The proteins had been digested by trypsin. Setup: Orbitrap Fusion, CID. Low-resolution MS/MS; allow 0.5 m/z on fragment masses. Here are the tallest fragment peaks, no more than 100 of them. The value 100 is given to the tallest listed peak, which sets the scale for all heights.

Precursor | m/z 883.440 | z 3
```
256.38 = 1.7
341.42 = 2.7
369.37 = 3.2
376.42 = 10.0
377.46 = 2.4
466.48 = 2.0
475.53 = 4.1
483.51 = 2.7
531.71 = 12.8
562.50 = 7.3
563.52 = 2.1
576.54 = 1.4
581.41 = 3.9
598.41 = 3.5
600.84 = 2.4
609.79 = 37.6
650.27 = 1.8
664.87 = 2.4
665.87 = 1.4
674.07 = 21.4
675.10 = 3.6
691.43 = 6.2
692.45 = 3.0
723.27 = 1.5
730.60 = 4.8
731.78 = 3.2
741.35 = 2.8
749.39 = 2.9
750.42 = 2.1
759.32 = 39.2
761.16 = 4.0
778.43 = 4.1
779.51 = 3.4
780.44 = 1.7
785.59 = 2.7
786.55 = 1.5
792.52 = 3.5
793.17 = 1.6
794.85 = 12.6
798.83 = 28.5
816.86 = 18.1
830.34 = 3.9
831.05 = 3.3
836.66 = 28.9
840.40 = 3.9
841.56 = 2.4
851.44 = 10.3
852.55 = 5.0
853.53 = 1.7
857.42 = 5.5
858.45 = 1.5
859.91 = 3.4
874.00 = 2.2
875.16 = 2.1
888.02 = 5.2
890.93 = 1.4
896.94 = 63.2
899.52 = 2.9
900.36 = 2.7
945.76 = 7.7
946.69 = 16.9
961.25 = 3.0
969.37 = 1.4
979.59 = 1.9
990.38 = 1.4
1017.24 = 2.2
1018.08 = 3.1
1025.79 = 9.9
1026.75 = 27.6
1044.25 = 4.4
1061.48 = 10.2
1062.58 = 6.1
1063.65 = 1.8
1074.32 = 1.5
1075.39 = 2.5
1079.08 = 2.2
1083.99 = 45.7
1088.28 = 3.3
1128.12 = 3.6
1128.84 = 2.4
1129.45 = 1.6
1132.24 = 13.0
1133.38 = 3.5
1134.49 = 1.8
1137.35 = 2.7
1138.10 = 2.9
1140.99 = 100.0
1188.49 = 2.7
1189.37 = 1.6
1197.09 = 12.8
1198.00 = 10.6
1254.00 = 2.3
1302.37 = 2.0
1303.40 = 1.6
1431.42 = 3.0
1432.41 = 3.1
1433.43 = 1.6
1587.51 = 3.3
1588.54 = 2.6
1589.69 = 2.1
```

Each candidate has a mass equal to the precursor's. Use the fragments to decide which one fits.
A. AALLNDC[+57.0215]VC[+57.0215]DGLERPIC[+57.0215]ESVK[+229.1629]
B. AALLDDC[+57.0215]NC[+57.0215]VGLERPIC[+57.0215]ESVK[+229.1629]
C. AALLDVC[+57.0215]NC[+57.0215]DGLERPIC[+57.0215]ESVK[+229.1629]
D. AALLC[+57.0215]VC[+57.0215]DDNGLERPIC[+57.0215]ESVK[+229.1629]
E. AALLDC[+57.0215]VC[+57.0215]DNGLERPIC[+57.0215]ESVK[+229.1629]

A; AALLNDC[+57.0215]VC[+57.0215]DGLERPIC[+57.0215]ESVK[+229.1629]. Ion types: b and y; matched: 35 for A, 29 for B, 30 for C, 27 for D and 27 for E.

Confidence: 0.99
Interpreted peaks: b4 369.37 | y1 376.42 | y1 iso1 377.46 | y2 475.53 | y7 2+ 531.71 | y3 562.50 | y3 iso1 563.52 | b6 598.41 | y8 2+ 609.79 | y9 2+ 674.07 | y4 691.43 | y4 iso1 692.45 | y10 2+ 730.60 | b7-NH3 741.35 | y11 2+ 759.32 | b14 2+ 794.85 | y18 3+ 798.83 | y12 2+ 816.86 | b8-NH3 840.40 | b8-NH3 iso1 841.56 | y5 851.44 | y5 iso1 852.55 | b8 857.42 | b8 iso1 858.45 | y13 2+ 896.94 | b16 2+ 899.52 | y15 2+ 1025.79 | y7 1061.48 | y7 iso1 1062.58 | y16 2+ 1083.99 | b10 or y17-NH3 2+ 1132.24 | y17 2+ 1140.99 | y18 2+ 1197.09